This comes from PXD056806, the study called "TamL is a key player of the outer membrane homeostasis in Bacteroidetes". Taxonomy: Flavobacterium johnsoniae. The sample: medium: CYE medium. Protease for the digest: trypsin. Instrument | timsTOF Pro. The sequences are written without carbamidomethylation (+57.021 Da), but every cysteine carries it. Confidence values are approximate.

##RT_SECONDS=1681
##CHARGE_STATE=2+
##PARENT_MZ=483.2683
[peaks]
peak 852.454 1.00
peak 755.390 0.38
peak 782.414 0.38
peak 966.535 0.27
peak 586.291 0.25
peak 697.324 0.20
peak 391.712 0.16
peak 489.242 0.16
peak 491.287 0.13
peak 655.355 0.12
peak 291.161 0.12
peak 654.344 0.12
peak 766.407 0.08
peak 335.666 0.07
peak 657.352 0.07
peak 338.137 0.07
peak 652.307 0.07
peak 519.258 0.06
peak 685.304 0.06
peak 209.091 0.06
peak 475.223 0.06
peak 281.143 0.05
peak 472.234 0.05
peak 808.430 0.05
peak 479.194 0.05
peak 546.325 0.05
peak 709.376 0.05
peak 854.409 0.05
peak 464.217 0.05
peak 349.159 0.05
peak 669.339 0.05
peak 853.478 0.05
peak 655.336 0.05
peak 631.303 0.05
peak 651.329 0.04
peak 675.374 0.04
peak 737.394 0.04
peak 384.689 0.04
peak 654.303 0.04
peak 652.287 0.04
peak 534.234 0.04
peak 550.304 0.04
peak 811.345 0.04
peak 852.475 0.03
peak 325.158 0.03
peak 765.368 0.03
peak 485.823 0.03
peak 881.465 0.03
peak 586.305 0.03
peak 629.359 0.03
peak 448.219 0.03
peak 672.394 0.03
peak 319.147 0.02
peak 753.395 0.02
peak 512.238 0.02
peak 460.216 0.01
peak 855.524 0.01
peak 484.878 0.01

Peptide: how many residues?
It contains 9 residues.

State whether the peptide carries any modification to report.
Modifications to report: none.

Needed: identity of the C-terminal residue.
K = lysine.

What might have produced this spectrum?
LPTYTVSGK (confidence 0.98)

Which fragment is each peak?
ion	m/z
y_3+	291.161
y_5+	491.287
y_6+	654.344
b_6-H2O+	657.352
b_6+	675.374
y_7-H2O+	737.394
y_7+	755.390
y_8+	852.454

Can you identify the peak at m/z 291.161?
m/z 291.161 is y_3+: the last 3 residues (SGK), charge 1+.

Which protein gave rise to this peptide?
SusC/RagA family TonB-linked outer membrane protein (BKM63_17860, A0A1J7CGR4), residues 823 to 831 (other genes whose proteins hold it: 1).

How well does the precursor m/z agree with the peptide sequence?
Since the calculated m/z is 483.2687, the error works out to -0.9 ppm.

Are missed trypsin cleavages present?
Zero missed sites.